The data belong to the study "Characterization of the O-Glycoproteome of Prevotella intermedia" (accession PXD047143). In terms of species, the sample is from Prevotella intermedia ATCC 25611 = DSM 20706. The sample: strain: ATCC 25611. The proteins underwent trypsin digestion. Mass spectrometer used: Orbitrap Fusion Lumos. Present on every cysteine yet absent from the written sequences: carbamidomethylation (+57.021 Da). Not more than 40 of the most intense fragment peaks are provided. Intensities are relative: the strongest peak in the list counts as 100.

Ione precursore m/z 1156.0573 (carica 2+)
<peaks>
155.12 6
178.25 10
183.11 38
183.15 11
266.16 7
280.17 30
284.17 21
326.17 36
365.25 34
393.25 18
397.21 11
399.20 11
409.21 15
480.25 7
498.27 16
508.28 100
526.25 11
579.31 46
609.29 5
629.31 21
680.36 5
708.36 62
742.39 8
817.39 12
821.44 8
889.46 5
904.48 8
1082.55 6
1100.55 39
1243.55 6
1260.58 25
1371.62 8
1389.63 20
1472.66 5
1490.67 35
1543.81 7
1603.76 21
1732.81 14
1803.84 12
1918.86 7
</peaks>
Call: [Delta:H(2)C(2)]-VGPLDAELTECPNFLMVDHK - strong
Mods: an acetaldehyde adduct on the N-terminus | Intensity explained: 91% | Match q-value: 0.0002 | Protein: Uncharacterized protein (CUB97_09355, A0A2M8MBF3) | Precursor neutral mass: 2310.100 Da
Ion assignments: 284.17 -> y2 +HK, 399.20 -> y3 +D, 498.27 -> y4 +V, 629.31 -> y5 +M, 742.39 -> y6 +L, 889.46 -> y7 +F, 1100.55 -> y9 +PN, 1260.58 -> y10 +C, 1389.63 -> y11 +E, 1490.67 -> y12 +T, 1603.76 -> y13 +L, 1732.81 -> y14 +E, 1803.84 -> y15 +A, 1918.86 -> y16 +D, 183.11 -> b2 +[Delta:H(2)C(2)]-VG, 280.17 -> b3 +P, 393.25 -> b4 +L, 508.28 -> b5 +D, 579.31 -> b6 +A, 708.36 -> b7 +E, 821.44 -> b8 +L, 266.16 -> y2-H2O, 1082.55 -> y9-H2O, 1243.55 -> y10-NH3, 1371.62 -> y11-H2O, 1472.66 -> y12-H2O, 904.48 -> b9-H2O, 155.12 -> a2, 365.25 -> a4, 680.36 -> a7, 326.17 -> int(PLD), 397.21 -> int(PLDA), 526.25 -> int(PLDAE)